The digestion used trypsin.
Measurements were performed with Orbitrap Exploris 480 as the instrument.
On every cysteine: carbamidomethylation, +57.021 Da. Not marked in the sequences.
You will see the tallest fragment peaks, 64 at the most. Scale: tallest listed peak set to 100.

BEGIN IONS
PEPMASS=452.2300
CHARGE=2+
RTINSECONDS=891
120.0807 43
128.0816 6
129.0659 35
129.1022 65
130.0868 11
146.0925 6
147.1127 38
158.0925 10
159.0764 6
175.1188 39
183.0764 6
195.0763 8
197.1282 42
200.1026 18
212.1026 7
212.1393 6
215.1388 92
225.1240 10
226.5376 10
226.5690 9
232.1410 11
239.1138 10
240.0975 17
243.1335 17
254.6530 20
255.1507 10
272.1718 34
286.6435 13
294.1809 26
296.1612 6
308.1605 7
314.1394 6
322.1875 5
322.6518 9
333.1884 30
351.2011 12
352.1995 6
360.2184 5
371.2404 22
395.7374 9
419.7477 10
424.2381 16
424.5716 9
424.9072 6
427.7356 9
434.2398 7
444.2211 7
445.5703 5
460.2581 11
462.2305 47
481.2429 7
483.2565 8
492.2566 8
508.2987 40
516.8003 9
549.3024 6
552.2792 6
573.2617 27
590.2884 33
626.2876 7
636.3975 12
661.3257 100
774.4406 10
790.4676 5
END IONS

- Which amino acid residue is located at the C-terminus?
  R, that is, arginine.

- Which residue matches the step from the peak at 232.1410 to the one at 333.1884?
  The residue mass of threonine (T) is 101.0477, which matches the gap of 101.0474.

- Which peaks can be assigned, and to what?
  y1 175.12, y2 232.14, y3 333.19, y4 462.23, y5 590.29, y6 661.33, b2 243.13, y1-NH3 158.09, y4-H2O 444.22, y5-NH3 573.26, y5-H2O++ 286.64, y6-NH3++ 322.65, b2-H2O 225.12, b3-H2O 296.16, a2 215.14

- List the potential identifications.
  1) EIAQETGR, 0.99

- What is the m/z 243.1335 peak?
  The peak at m/z 243.1335 is b2: the first 2 residues (EI), charge 1+.